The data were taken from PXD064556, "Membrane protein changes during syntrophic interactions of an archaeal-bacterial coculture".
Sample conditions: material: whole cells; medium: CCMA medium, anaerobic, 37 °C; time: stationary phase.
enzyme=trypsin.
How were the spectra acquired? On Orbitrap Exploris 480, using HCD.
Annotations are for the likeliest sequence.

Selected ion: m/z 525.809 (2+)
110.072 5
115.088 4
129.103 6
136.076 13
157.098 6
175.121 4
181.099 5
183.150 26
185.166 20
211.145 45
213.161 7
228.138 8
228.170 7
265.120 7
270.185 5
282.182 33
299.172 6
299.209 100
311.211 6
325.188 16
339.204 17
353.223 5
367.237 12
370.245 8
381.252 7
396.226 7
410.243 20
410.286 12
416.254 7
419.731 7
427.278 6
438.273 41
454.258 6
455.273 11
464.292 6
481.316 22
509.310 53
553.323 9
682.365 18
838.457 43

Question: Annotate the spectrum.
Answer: 175.12 [y(1)+], 454.26 [y(4)+], 553.32 [y(5)+], 682.37 [y(6)+], 838.46 [y(8)+], 419.73 [y(8)++], 213.16 [b(2)+], 270.19 [b(3)+], 185.17 [a(2)+], 110.07 [H immonium]

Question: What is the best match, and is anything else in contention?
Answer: LVGVEVAHAR
Match confidence: 99%

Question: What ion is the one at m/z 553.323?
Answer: Peak m/z 553.323 -> y(5)+: the last 5 residues (VAHAR), charge 1+.

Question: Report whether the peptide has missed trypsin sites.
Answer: No.

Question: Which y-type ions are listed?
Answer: y1, y4, y5, y6 and y8.